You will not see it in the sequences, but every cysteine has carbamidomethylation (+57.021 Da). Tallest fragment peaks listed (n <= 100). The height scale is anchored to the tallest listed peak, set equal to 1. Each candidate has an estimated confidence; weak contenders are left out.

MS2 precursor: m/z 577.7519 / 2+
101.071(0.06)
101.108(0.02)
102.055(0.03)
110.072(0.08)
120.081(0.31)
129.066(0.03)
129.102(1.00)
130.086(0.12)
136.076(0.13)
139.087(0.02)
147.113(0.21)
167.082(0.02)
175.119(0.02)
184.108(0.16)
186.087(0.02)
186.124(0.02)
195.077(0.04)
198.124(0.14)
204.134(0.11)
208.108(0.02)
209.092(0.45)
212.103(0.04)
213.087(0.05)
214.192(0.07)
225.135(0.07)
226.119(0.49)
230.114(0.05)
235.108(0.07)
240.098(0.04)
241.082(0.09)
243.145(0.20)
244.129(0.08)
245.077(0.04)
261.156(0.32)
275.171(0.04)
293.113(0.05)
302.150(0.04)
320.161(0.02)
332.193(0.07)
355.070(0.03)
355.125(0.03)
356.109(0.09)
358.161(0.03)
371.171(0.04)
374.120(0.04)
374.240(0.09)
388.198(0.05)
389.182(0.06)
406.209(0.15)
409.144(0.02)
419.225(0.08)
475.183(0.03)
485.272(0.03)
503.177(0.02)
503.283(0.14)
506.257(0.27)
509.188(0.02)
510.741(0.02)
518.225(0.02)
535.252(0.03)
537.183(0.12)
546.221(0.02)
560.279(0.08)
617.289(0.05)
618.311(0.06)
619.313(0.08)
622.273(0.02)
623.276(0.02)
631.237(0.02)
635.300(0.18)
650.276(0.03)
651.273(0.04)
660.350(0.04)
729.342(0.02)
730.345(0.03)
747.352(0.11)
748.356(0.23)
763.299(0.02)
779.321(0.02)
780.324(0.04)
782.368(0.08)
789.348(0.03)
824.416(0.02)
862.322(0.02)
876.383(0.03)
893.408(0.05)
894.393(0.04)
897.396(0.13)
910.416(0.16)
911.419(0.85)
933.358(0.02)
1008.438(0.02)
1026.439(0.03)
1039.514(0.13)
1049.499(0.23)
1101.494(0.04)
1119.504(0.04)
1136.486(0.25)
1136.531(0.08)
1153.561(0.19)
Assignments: y1 +K 147.11; y2 +G 204.13; y3 +A 275.17; y4 +G 332.19; y5 +S 419.23; y6 +S 506.26; y7 +E 635.30; y8 +F 782.37; y9 +D 897.40; y10 +E 1026.44; y1-18 129.10; y1-17 130.09; y2-18 186.12; y7-18 617.29; b2-18 240.10; b2-17 241.08; b3-18 355.13; b3-17 356.11; b4-17 503.18; b5-18 631.24; b8-18 862.32; b9-18 933.36; a1 101.07; a2 230.11; internal GAG 186.09; immonium K 101.11; immonium E 102.06; immonium F 120.08
Interpretation: QEDFESSGAGK
Assignment confidence: 0.99
Modified residues: none
Chemical formula: C47H71N13O21
Precursor error: +0.4 ppm
Intensity explained: 33%
Backbone bonds with an ion: 10 of 10
Protein match: Keratin, type I cytoskeletal 9 (KRT9, P35527)
Specificity: one end was not made by the enzyme
Order not fixed by the main ion series: none

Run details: The sample was prepared from Nicotiana benthamiana. Experimental condition: material: leaf; extract: streptavidin-enriched biotinylated proteins; treatment: biotin labelling; method: Q Exactive HF, top7; pooled peak list. The protease here was trypsin. Fragment peaks have been charge-reduced to 1+ wherever their charge could be determined.